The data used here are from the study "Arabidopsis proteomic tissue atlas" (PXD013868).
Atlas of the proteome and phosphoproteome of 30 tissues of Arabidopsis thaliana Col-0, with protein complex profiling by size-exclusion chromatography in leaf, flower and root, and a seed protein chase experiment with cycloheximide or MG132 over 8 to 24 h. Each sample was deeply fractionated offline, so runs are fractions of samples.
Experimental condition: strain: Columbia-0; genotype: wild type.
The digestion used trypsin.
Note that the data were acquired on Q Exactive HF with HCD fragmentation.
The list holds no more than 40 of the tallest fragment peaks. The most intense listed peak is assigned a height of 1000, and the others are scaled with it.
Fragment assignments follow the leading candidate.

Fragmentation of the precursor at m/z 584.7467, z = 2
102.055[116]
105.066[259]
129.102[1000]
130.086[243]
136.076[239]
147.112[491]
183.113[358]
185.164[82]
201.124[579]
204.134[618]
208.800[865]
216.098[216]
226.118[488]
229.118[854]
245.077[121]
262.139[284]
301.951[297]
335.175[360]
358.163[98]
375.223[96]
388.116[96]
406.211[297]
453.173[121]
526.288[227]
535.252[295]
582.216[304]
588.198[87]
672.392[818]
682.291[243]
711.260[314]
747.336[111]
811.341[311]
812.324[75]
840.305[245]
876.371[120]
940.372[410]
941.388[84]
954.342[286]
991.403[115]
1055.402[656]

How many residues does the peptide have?
10 residues in total.

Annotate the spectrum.
147.112 y1 +K
204.134 y2 +G
335.175 y3 +M
406.211 y4 +A
535.252 y5 +E
682.291 y6 +M(+15.99)
811.341 y7 +E
940.372 y8 +E
1055.402 y9 +D
229.118 b2 +LD
358.163 b3 +E
129.102 y1-H2O
130.086 y1-NH3
747.336 y7-CH4SO
876.371 y8-CH4SO
991.403 y9-CH4SO
201.124 a2
245.077 internal-DE
102.055 Imm-E

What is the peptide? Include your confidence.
{"LDEEM(+15.99)EAMGK": "near certain"}

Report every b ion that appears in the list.
b2 and b3.

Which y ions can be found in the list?
y1, y2, y3, y4, y5, y6, y7, y8 and y9.

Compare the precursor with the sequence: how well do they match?
The theoretical m/z is 584.7467, which gives an error of +0.1 ppm.

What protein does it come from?
Disease resistance protein RPH8A (RPH8A, P59584), residues 345 to 354; it is shared, with other genes numbering 23.